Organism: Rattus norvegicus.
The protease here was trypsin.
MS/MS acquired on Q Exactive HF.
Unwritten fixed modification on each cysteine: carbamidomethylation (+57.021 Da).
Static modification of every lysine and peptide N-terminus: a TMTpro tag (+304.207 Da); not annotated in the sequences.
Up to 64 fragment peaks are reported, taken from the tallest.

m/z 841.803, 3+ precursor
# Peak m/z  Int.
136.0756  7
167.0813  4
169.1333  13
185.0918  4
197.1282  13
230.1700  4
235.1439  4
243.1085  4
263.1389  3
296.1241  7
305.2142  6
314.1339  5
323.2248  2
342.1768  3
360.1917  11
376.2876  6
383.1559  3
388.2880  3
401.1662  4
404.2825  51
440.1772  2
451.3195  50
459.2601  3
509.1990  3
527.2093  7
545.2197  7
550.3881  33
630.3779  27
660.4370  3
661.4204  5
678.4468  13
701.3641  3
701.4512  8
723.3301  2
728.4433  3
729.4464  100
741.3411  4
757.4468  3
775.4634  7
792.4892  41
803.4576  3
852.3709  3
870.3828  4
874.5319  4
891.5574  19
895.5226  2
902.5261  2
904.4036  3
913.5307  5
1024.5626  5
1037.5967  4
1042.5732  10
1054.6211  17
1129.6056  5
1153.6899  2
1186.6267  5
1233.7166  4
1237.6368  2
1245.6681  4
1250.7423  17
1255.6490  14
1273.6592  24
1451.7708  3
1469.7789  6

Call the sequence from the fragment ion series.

Precursor: m/z 841.803; charge: 3+; neutral mass: 2522.387 Da.

Start at 19.018 (water plus a proton) and follow the y series from the C-terminus:
y1 451.3195: +432.3017 = K(+304.21)
y2 550.3881: +99.0686 = V
y3 678.4468: +128.0587 = Q
y4 792.4892: +114.0424 = N
y5 891.5574: +99.0682 = V
y6 1054.6211: +163.0637 = Y
y7 1153.6899: +99.0688 = V
y8 1250.7423: +97.0524 = P
Delta mass, final y ion to intact peptide (MH+): 1272.65 = a stretch of undetermined residues

The b series goes from the N-terminus, and its starting value is a proton (1.007):
b1 404.2825: +403.2752 = V with the terminal +304.21
b3 630.3779: +226.0954 = a gap, perhaps E + P
b4 729.4464: +99.0685 = V
b6 913.5307: +184.0843 = a gap, perhaps P + S
b7 1042.5732: +129.0425 = E
b8 1129.6056: +87.0324 = S
b9 1186.6267: +57.0211 = G
b10 1273.6592: +87.0325 = S
b12 1469.7789: +196.1197 = a gap, perhaps P + V

That gives V[226.0954 Da]V[184.0843 Da]ESGSPVYVNQVK; these steps do not settle the rest.

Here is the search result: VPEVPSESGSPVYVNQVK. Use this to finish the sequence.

- PE: calculated 226.095, observed 226.0954
- PS: calculated 184.085, observed 184.0843
Calculated mass 2522.388 Da; observed 2522.387 Da.

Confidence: near certain
Marked peaks: 451.3195 is y1, 550.3881 is y2, 678.4468 is y3, 792.4892 is y4, 891.5574 is y5, 1054.6211 is y6, 1153.6899 is y7, 1250.7423 is y8, 404.2825 is b1, 630.3779 is b3, 729.4464 is b4, 913.5307 is b6, 1042.5732 is b7, 1129.6056 is b8, 1186.6267 is b9, 1273.6592 is b10, 1469.7789 is b12, 660.4370 is y3-H2O, 661.4204 is y3-NH3, 775.4634 is y4-NH3, 874.5319 is y5-NH3, 1037.5967 is y6-NH3, 1233.7166 is y8-NH3, 895.5226 is b6-H2O, 1024.5626 is b7-H2O, 1255.6490 is b10-H2O, 1451.7708 is b12-H2O, 376.2876 is a1, 701.4512 is a4, 1245.6681 is a10, 167.0813 is internal PS-H2O, 169.1333 is internal VP-CO, 185.0918 is internal PS, 197.1282 is internal VP, 235.1439 is internal VY-CO, 243.1085 is internal NQ, 263.1389 is internal VY, 296.1241 is internal PSE-H2O, 314.1339 is internal PSE, 342.1768 is internal VNQ, 360.1917 is internal PVY, 401.1662 is internal PSES, 459.2601 is internal PVYV, 545.2197 is internal PSESGS, 701.3641 is internal PVYVNQ, 136.0756 is immonium Y, 305.2142 is intact tag